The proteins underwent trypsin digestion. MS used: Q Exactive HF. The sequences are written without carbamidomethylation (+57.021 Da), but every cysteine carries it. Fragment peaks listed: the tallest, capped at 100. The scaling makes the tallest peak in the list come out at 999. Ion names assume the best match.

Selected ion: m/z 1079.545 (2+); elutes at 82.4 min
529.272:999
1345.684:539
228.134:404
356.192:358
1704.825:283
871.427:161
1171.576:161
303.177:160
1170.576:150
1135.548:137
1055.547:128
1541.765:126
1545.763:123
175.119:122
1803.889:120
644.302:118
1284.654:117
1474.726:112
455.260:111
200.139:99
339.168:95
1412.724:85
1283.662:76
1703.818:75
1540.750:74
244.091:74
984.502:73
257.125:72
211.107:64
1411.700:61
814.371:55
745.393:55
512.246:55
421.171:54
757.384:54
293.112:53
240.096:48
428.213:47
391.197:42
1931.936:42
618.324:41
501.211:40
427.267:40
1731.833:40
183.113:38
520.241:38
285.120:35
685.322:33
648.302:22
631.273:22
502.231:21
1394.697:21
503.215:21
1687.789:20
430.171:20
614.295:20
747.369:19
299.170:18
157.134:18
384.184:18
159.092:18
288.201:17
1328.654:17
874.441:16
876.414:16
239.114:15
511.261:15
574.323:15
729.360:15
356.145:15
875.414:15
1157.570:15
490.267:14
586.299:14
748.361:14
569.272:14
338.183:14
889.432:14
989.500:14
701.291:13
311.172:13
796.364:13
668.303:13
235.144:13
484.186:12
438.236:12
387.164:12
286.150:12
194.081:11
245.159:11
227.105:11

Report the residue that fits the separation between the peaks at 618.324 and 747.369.
Subtraction gives 129.045, which matches the residue mass of glutamate (E) (129.043).

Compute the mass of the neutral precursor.
Taking the proton mass 1.00728 off the m/z and then multiplying by 2 gives 2157.075 Da.

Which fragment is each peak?
y(1) = 175.12, y(2) = 303.18, y(4) = 529.27, y(5) = 644.30, y(6) = 757.38, y(7) = 871.43, y(8) = 984.50, y(9) = 1055.55, y(10) = 1170.58, y(11) = 1283.66, y(12) = 1411.70, y(13) = 1540.75, y(14) = 1703.82, b(2) = 228.13, b(3) = 356.19, b(4) = 455.26, b(5) = 618.32, b(6) = 747.37, y(2)-NH3 = 286.15, y(4)-H2O = 511.26, y(4)-NH3 = 512.25, y(12)-NH3 = 1394.70, b(2)-NH3 = 211.11, b(3)-H2O = 338.18, b(3)-NH3 = 339.17, b(4)-NH3 = 438.24, b(6)-H2O = 729.36, a(2) = 200.14, a(4) = 427.27, internal QQ = 257.13, internal YE = 293.11, internal ALN = 299.17, internal QVY = 391.20, internal YEQ = 421.17, internal QLDA = 428.21, internal QVYE = 520.24, y(10) M+1 = 1171.58, y(13) M+1 = 1541.77

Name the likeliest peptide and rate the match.
VQQVYEQLDALNLDPEQR, probability 99%

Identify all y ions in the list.
y1, y2, y4, y5, y6, y7, y8, y9, y10, y11, y12, y13 and y14.

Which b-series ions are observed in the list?
b2, b3, b4, b5 and b6.